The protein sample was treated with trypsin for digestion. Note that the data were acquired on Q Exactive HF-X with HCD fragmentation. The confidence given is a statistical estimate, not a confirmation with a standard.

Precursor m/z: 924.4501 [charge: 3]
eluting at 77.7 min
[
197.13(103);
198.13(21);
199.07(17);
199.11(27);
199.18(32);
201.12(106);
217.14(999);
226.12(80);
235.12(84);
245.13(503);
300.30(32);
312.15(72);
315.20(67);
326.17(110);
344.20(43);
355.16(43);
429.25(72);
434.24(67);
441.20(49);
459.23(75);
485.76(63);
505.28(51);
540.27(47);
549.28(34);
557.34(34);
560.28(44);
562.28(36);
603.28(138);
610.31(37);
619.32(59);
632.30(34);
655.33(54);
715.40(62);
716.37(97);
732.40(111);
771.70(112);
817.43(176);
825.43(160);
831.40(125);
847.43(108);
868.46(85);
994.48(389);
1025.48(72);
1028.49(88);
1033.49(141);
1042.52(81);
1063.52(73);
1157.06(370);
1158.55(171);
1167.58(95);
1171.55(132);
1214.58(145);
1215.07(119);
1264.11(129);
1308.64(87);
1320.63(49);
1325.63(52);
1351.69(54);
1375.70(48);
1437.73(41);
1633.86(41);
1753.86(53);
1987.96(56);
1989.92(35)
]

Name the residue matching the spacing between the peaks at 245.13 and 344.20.
The two peaks differ by 99.07; this matches valine (V), residue mass 99.07.

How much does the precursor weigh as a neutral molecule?
From (m/z − 1.00728) × 3 we get 2770.328 Da.

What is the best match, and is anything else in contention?
MIVDPVEPHGEMKFQWDLNAWTK (near certain, 99%)

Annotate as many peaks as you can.
197.13: internal PV, 217.14: a2, 235.12: internal PH, 245.13: b2, 312.15: internal VDP, 326.17: internal PVE, 344.20: b3, 434.24: y3, 441.20: internal DPVE, 459.23: b4, 505.28: y4, 560.28: internal PVEPH, 619.32: y5, 732.40: y6, 847.43: y7, 994.48: y16++, 1033.49: y8, 1157.06: y19++, 1214.58: y20++, 1264.11: y21++, 1308.64: y10, 1320.63: y22++, 1753.86: y14, 1987.96: y16

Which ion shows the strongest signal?
Peak m/z 217.14 -> a2: the first 2 residues (MI), charge 1+, minus CO.